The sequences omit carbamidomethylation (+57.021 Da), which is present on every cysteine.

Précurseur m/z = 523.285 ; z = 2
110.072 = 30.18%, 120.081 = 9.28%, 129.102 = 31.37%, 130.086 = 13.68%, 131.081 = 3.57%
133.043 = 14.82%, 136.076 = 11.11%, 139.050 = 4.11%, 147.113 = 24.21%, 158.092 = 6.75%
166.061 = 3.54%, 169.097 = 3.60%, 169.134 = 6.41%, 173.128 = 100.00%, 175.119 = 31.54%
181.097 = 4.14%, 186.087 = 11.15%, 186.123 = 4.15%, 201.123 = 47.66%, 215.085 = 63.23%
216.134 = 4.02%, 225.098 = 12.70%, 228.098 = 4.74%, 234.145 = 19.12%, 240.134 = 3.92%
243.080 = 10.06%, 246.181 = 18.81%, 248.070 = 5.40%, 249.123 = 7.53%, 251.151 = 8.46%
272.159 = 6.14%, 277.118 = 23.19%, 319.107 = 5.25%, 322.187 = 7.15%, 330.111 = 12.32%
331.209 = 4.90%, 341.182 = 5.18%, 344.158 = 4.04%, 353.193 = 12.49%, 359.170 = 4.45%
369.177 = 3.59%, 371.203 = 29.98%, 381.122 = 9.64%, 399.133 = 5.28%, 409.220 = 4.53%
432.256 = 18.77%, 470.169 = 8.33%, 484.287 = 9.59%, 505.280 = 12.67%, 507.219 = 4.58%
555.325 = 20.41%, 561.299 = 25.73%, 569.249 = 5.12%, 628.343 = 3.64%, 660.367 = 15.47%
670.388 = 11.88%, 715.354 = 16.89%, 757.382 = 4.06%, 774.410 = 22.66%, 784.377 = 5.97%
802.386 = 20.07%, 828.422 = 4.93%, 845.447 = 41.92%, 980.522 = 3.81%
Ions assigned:
| m/z | ion |
|---|---|
| 158.092 | y1-NH3 |
| 173.128 | a2 |
| 175.119 | y1 |
| 201.123 | b2 |
| 272.159 | b3 |
| 331.209 | y3 |
| 369.177 | b4-NH3 |
| 432.256 | y4 |
| 561.299 | y5 |
| 660.367 | y6 |
| 757.382 | y7-NH3 |
| 774.410 | y7 |
| 828.422 | y8-NH3 |
| 845.447 | y8 |
Peptide call: SLANVETGVR
How sure: 0.99
Could also be: -
PTMs: none | Molecular formula: C43H76N14O16 | Bonds covered: 7 of 9 | Neutral mass: 1044.555 Da

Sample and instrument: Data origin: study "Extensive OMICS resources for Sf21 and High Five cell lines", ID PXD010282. Organisms in this study: Spodoptera frugiperda and Trichoplusia ni. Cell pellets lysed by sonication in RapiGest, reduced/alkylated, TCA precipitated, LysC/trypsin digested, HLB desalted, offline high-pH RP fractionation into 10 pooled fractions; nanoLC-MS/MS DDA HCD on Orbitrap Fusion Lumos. For digestion, trypsin was used. Fragments with a clear isotope pattern were recalculated as singly charged ions.